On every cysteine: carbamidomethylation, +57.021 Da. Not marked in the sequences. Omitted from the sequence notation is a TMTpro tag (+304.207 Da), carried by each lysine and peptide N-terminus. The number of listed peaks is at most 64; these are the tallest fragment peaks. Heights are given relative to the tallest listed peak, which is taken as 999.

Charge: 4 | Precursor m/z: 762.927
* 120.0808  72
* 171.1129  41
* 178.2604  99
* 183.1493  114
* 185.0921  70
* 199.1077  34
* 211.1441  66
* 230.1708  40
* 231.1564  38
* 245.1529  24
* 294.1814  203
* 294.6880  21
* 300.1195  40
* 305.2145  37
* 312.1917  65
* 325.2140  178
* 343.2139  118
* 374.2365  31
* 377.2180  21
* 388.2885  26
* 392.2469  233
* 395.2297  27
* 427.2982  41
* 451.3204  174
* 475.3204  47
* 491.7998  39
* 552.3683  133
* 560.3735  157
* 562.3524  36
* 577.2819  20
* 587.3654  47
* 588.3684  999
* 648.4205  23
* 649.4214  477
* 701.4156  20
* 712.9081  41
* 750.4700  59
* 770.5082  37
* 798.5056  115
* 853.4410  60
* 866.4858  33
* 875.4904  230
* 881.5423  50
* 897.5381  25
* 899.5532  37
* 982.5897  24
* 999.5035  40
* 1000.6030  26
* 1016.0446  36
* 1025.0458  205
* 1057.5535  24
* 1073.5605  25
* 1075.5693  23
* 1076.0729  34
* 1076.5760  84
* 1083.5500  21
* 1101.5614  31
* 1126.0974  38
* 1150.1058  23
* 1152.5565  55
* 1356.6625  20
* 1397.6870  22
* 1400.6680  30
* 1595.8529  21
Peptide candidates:
1. SPVPITTPSDPIDREIEFTPTK - 0.99
Elemental formula: C125[13C]14H224N28[15N]4O43 | Calculated monoisotopic mass: 3047.6676 Da | Share of listed intensity explained: 80% | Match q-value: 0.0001 | Neutral mass: 3047.679 Da
Peak identities:
b3: 588.3684
y3: 649.4214
b1: 392.2469
y12++: 875.4904
y15++: 1025.0458
PVP internal: 294.1814
y3++: 325.2140
y1: 451.3204
a3: 560.3735
y2: 552.3683
b5: 798.5056
PI-CO internal: 183.1493
b17++: 1076.5760
F immonium: 120.0808
PS internal: 185.0921
PI internal: 211.1441
PIT internal: 312.1917
y4: 750.4700
b6-H2O: 881.5423
TP-CO internal: 171.1129
y9++: 712.9081
PSD internal: 300.1195
y17++: 1126.0974
cleaved tag: 305.2145
b6: 899.5532
a5: 770.5082
y15-H2O++: 1016.0446
TP internal: 199.1077
y16++ isotope: 1076.0729
y12-H2O++: 866.4858
b7: 1000.6030
y5: 897.5381
b7-H2O: 982.5897
b18++: 1150.1058
y16++: 1075.5693

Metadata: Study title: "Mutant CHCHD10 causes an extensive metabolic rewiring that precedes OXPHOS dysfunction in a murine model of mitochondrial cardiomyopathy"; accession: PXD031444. Organism: Mus musculus. Conditions of this sample: material: heart. The digest was prepared with trypsin. Mass spectrometer Orbitrap Fusion Lumos, fragmentation HCD.